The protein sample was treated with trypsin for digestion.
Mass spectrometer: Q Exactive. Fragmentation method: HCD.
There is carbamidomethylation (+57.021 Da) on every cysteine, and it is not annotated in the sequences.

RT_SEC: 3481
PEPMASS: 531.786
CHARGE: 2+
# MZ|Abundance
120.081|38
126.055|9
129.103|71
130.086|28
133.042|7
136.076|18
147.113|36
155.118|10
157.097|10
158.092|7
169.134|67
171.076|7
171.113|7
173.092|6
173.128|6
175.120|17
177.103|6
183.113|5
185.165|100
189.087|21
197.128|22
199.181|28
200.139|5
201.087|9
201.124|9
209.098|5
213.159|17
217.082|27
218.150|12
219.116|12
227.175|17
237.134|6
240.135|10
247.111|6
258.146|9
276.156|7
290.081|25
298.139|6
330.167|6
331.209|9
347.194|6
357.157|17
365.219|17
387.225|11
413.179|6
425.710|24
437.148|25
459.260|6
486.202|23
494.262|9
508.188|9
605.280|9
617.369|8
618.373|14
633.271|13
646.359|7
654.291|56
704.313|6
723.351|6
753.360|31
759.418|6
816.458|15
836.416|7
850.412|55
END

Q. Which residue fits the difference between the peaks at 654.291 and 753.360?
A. The match is valine (V): gap 99.069, residue mass 99.068.

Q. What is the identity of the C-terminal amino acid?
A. It is lysine (K).

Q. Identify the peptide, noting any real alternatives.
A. VIPVCEFAK - 0.99

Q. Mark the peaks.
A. 120.081 [Imm-F], 129.103 [y1-H2O], 130.086 [y1-NH3], 133.042 [Imm-C(cam)], 147.113 [y1], 185.165 [a2], 200.139 [y2-H2O], 201.124 [y2-NH3], 213.159 [b2], 218.150 [y2], 357.157 [int(PVC)], 365.219 [y3], 425.710 [y7(2+)], 437.148 [int(CEF)], 486.202 [int(PVCE)], 494.262 [y4], 508.188 [int(CEFA)], 633.271 [int(PVCEF)], 654.291 [y5], 753.360 [y6], 850.412 [y7]

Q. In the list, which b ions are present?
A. b2.

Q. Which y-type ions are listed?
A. y1, y2, y3, y4, y5, y6 and y7.

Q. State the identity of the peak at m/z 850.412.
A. The peak at m/z 850.412 is y7: the last 7 residues (PVCEFAK), charge 1+.

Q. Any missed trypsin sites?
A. No missed cleavages.